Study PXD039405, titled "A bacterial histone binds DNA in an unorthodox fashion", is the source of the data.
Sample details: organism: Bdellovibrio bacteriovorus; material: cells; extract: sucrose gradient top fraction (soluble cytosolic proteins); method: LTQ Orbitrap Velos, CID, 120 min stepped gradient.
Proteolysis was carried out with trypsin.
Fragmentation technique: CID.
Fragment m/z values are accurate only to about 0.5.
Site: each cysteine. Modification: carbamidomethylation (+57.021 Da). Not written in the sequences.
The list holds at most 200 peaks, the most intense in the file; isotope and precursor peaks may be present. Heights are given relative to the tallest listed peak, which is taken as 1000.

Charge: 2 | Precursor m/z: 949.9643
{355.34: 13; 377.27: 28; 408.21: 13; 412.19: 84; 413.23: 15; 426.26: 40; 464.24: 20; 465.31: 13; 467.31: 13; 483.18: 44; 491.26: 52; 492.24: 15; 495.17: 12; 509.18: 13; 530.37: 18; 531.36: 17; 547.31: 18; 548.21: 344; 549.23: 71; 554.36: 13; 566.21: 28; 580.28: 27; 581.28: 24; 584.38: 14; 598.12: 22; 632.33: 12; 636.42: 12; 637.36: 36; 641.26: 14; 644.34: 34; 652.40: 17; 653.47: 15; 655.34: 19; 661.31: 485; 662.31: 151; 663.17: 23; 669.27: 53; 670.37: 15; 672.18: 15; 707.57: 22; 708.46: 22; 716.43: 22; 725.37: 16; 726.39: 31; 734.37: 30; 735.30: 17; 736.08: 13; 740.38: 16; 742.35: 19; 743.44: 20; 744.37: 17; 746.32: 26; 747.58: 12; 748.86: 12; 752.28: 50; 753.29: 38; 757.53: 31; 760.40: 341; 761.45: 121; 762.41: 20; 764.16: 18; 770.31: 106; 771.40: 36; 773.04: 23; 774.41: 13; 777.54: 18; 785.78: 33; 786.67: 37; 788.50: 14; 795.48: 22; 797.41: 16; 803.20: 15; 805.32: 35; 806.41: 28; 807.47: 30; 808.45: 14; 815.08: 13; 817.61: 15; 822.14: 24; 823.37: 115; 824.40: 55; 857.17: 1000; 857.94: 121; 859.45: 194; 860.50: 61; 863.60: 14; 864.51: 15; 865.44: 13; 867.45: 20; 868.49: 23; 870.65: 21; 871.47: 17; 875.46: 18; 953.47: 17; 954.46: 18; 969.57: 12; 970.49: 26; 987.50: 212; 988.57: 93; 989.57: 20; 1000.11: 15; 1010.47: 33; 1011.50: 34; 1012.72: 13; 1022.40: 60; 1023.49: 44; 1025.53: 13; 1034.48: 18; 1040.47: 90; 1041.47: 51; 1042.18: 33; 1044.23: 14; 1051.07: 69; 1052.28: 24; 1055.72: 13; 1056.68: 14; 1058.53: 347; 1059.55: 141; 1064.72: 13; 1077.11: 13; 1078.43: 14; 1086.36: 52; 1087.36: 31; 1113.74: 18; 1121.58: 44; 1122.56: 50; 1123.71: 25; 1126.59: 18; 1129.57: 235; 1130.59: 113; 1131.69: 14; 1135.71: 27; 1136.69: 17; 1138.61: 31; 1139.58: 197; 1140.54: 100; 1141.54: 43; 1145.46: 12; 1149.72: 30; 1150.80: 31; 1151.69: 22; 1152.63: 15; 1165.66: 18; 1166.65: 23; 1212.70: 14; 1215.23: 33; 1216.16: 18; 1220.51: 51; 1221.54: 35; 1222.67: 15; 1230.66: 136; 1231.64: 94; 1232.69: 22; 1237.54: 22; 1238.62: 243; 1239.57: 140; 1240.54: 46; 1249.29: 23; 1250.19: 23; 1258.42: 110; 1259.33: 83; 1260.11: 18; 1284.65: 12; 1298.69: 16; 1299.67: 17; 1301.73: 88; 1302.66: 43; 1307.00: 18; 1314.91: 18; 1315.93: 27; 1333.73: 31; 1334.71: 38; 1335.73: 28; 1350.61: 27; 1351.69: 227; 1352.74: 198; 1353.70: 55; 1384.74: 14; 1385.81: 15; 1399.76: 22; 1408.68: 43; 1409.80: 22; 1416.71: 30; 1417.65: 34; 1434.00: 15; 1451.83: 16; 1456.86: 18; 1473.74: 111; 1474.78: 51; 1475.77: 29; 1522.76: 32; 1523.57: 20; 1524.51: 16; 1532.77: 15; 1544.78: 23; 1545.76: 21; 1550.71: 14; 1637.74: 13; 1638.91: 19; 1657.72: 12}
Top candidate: DAPAAGDATAAQVVLGNDSR [99%]
PTMs: none; Monoisotopic mass: 1897.9130 Da; Mass error: +0.6 ppm; Cleavages seen: 15 of 19; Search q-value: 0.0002; Protein match: Cell wall anchor protein (B9G79_06390, A0A1Z3N6V6); Protein positions: 488-507; Taxon: Bdellovibrio bacteriovorus
Fragment ions: [(377.27, "y3"), (426.26, "b5"), (483.18, "b6"), (491.26, "y4"), (492.24, "y4 M+1"), (548.21, "y5"), (549.23, "y5 M+1"), (580.28, "b7-H2O"), (644.34, "y6-NH3"), (661.31, "y6"), (662.31, "y6 M+1"), (669.27, "b8"), (670.37, "b8 M+1"), (752.28, "b9-H2O"), (760.40, "y7"), (761.45, "y7 M+1"), (770.31, "b9"), (771.40, "b9 M+1"), (823.37, "b10-H2O"), (824.40, "b10-H2O M+1"), (857.17, "y18(2+)"), (859.45, "y8"), (860.50, "y8 M+1"), (970.49, "y9-NH3"), (987.50, "y9"), (988.57, "y9 M+1"), (1022.40, "b12-H2O"), (1040.47, "b12"), (1058.53, "y10"), (1059.55, "y10 M+1"), (1121.58, "b13-H2O"), (1122.56, "b13-NH3"), (1123.71, "b13-NH3 M+1"), (1129.57, "y11"), (1130.59, "y11 M+1"), (1139.58, "b13"), (1140.54, "b13 M+1"), (1220.51, "b14-H2O"), (1230.66, "y12"), (1231.64, "y12 M+1"), (1238.62, "b14"), (1239.57, "b14 M+1"), (1301.73, "y13"), (1302.66, "y13 M+1"), (1333.73, "b15-H2O"), (1334.71, "b15-NH3"), (1335.73, "b15-NH3 M+1"), (1351.69, "b15"), (1352.74, "b15 M+1"), (1399.76, "y14-NH3"), (1408.68, "b16"), (1409.80, "b16 M+1"), (1416.71, "y14"), (1473.74, "y15"), (1474.78, "y15 M+1"), (1522.76, "b17"), (1523.57, "b17 M+1"), (1544.78, "y16"), (1545.76, "y16 M+1")]